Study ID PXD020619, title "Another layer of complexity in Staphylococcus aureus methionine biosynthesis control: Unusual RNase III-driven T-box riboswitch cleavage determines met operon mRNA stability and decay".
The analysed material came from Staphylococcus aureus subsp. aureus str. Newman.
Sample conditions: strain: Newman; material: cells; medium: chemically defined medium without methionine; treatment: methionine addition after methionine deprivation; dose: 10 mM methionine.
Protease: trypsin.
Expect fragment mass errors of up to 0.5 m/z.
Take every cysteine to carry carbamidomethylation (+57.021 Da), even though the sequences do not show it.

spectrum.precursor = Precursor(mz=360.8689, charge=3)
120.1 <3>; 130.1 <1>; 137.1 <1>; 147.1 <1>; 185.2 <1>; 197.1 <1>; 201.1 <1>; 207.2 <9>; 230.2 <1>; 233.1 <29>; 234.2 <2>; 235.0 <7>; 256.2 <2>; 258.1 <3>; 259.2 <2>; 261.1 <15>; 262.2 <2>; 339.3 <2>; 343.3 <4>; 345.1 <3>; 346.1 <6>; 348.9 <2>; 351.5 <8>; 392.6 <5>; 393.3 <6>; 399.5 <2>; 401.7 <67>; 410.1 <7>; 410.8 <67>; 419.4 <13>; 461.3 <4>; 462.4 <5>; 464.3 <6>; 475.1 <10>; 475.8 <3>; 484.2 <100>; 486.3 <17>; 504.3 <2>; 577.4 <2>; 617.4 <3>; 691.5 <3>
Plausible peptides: {"LFENLAHTK[Label:13C(6)15N(2)]": "99%"}
Modifications: a heavy SILAC label on K9
Mass error: -0.6 ppm
Bond coverage: 6 of 8
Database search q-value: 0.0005
Source protein: Allophanate hydrolase subunit 2 (NWMN_0686, A0A0H3KF20)
Species: Staphylococcus aureus
Residues the ladder does not order: H7-K9
Peak assignments: 393.3: y3, 464.3: y4, 691.5: y6, 410.8: y7^2, 484.2: y8^2, 261.1: b2, 504.3: b4, 617.4: b5, 401.7: y7-18^2, 486.3: b4-18, 233.1: a2 or y4^2, 120.1: imm F